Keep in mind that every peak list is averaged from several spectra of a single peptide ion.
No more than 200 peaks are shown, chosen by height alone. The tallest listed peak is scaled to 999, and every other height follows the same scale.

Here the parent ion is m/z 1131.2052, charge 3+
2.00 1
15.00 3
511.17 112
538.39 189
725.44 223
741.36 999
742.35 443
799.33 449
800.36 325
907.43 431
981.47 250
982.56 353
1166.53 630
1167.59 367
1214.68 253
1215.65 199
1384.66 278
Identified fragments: 799.33: y6, 907.43: b8, 1384.66: b13, 1214.68: b11, 981.47: b28(3+), 1215.65: b11 isotope
Interpretation: VIEDHEIAHVAAVSAGNDYAVGNM[Oxidation]IYDAFQR (uncertain, 60%)

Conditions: Sampled organism(s): Zea mays. The fragments were produced by HCD. Fragment tolerance: 0.5 m/z.